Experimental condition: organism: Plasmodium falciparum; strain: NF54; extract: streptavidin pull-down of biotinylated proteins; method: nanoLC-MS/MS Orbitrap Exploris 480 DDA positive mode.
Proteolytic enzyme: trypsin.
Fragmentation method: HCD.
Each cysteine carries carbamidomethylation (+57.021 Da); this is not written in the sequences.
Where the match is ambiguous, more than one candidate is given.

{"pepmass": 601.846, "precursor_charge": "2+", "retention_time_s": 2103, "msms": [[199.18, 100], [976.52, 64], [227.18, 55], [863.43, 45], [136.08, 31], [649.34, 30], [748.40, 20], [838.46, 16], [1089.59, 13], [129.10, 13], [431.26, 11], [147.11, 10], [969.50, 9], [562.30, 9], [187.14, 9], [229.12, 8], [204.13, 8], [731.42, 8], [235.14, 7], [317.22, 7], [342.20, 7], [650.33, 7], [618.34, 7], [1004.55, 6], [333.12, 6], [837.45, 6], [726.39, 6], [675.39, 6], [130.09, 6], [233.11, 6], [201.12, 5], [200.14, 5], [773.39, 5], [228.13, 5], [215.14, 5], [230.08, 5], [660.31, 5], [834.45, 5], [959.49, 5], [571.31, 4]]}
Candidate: ILLDVSMNLGK
Probability correct: 0.99
Alternative assignments: -
Chemical formula: C53H95N13O16S; Calculated mass: 1201.6740 Da; Matched intensity: 74%; Bond coverage: 10 of 10; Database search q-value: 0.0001; Precursor neutral mass: 1201.677 Da
Fragment ions: 129.10 [y1-H2O+]; 130.09 [y1-NH3+]; 147.11 [y1+]; 199.18 [a2+]; 200.14 [NL-CO internal]; 201.12 [LD-CO internal]; 204.13 [y2+]; 227.18 [b2+]; 228.13 [NL internal]; 229.12 [LD internal]; 317.22 [y3+]; 333.12 [SMN internal]; 342.20 [LLD internal]; 431.26 [y4+]; 562.30 [y5+]; 649.34 [y6+]; 748.40 [y7+]; 863.43 [y8+]; 959.49 [y9-NH3+]; 976.52 [y9+]; 1089.59 [y10+]